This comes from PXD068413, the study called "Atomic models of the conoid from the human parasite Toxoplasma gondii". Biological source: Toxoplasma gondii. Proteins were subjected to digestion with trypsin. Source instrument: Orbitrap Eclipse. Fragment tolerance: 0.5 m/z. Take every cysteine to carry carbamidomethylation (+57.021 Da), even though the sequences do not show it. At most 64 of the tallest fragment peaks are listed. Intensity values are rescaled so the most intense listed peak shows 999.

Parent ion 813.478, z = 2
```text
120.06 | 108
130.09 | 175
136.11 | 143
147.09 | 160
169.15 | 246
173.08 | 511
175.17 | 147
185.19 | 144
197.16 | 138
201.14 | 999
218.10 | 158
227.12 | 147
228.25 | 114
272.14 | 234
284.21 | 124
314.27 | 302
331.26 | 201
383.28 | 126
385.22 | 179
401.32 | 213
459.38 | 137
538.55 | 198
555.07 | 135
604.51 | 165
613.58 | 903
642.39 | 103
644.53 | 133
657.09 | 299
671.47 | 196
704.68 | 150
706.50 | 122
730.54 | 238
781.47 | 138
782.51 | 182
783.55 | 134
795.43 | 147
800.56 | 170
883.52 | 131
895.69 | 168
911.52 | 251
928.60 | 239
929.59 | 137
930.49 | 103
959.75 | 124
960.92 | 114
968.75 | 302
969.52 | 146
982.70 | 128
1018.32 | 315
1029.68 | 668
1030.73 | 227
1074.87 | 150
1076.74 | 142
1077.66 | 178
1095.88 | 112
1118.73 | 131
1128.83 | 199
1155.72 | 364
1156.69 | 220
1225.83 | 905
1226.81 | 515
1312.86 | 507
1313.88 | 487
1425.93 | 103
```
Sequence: SLISPVTQENLLLAK [99%]
Mods: none | Formula: C73H128N18O23 | Share of listed intensity explained: 57% | Backbone bonds with an ion: 11 of 14 | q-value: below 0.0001 | Protein: ABC transporter transmembrane region domain-containing protein (TGME49_263740, S8GDA4) | Species: Toxoplasma gondii
Ion assignments:
```text
120.06 | 108 <unknown>
130.09 | 175 <y1-NH3>
136.11 | 143 <unknown>
147.09 | 160 <y1>
169.15 | 246 <unknown>
173.08 | 511 <a2>
175.17 | 147 <unknown>
185.19 | 144 <unknown>
197.16 | 138 <unknown>
201.14 | 999 <b2>
218.10 | 158 <y2>
227.12 | 147 <unknown>
228.25 | 114 <unknown>
272.14 | 234 <unknown>
284.21 | 124 <unknown>
314.27 | 302 <b3>
331.26 | 201 <y3>
383.28 | 126 <b4-H2O>
385.22 | 179 <unknown>
401.32 | 213 <b4>
459.38 | 137 <unknown>
538.55 | 198 <unknown>
555.07 | 135 <unknown>
604.51 | 165 <unknown>
613.58 | 903 <y11^2>
642.39 | 103 <unknown>
644.53 | 133 <unknown>
657.09 | 299 <y12^2>
671.47 | 196 <y6>
704.68 | 150 <unknown>
706.50 | 122 <unknown>
730.54 | 238 <unknown>
781.47 | 138 <unknown>
782.51 | 182 <y7-H2O>
783.55 | 134 <unknown>
795.43 | 147 <unknown>
800.56 | 170 <y7>
883.52 | 131 <unknown>
895.69 | 168 <unknown>
911.52 | 251 <unknown>
928.60 | 239 <y8>
929.59 | 137 <y8 iso1>
930.49 | 103 <unknown>
959.75 | 124 <unknown>
960.92 | 114 <unknown>
968.75 | 302 <unknown>
969.52 | 146 <unknown>
982.70 | 128 <unknown>
1018.32 | 315 <unknown>
1029.68 | 668 <y9>
1030.73 | 227 <y9 iso1>
1074.87 | 150 <unknown>
1076.74 | 142 <unknown>
1077.66 | 178 <unknown>
1095.88 | 112 <unknown>
1118.73 | 131 <unknown>
1128.83 | 199 <y10>
1155.72 | 364 <unknown>
1156.69 | 220 <unknown>
1225.83 | 905 <y11>
1226.81 | 515 <y11 iso1>
1312.86 | 507 <y12>
1313.88 | 487 <y12 iso1>
1425.93 | 103 <y13>
```